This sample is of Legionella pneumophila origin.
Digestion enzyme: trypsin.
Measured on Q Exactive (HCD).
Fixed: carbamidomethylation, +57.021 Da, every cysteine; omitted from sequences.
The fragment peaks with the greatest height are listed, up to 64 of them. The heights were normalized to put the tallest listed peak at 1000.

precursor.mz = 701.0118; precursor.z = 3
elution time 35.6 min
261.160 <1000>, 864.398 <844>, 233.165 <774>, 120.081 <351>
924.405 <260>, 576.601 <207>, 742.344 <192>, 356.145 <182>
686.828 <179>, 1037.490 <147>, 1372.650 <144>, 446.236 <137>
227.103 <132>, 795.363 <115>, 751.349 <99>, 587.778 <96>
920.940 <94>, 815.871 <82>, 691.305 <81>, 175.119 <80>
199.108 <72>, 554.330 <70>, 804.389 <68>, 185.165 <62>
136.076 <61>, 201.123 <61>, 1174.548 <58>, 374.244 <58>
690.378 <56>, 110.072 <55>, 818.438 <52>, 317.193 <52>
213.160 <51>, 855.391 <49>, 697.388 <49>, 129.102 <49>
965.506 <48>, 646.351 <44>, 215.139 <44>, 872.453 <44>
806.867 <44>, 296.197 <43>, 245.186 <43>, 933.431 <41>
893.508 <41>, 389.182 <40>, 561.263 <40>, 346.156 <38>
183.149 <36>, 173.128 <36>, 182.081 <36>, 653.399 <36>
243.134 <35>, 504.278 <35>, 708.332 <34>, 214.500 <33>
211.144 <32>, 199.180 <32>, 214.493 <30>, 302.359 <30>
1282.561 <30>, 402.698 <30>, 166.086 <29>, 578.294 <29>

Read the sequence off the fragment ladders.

The precursor's neutral mass is 2100.014 Da, given m/z 701.0118 and charge 3+.

y ladder (C-terminus first), start = water + proton (19.018):
y1 175.119: +156.101 = R
y3 317.193: +142.074 = a gap consistent with A + A
y4 446.236: +129.043 = E
y5 561.263: +115.027 = D
y6 708.332: +147.069 = F
y7 795.363: +87.031 = S
y8 924.405: +129.042 = E
y9 1037.490: +113.085 = L/I
y10 1174.548: +137.058 = H
y12 1372.650: +198.102 = possibly P + T
Last y -> MH+ (whole peptide): 728.37 = an unassigned stretch

b series, N-terminal residue first, counted from a proton (1.007):
b2 261.160: +260.153 = possibly F + L/I
b3 374.244: +113.084 = L/I

From b 374.244, y 1372.650 and the neutral mass: 355.13 = an unassigned stretch

Together the steps give {260.153}L{355.13}{198.102}HLESFDE{142.074}R, with each open stretch written as its mass. Leu and Ile weigh the same, so both are written L.

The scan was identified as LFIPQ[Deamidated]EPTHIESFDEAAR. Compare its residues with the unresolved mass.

Gap 260.153 -> LF (260.152)
Gap 355.13 -> PQ[Deamidated]E (355.138)
Gap 198.102 -> PT (198.100)
Gap 142.074 -> AA (142.074)
Total: 2100.016 Da calculated, 2100.014 Da from the precursor.

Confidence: confident
Peak assignments: b2 261.160, y15^2 864.398, a2 233.165, immonium F 120.081, y8 924.405, y15^3 576.601, y13-H2O^2 742.344, int PQ[Deamidated]E 356.145, y12^2 686.828, y9 1037.490, y12 1372.650, y4 446.236, int PQ[Deamidated] 227.103, y7 795.363, y13^2 751.349, y10^2 587.778, y16^2 920.940, y14^2 815.871, y6-NH3 691.305, y1 175.119, int PT 199.108, y10 1174.548, b3 374.244, immonium H 110.072, y3 317.193, y15-H2O^2 855.391, int IE-CO 215.139, y14-H2O^2 806.867, y7-H2O^2 389.182, y5 561.263, y6-NH3^2 346.156, int IP-CO 183.149, int IE 243.134, y6 708.332, int IP 211.144, int PTHIE 578.294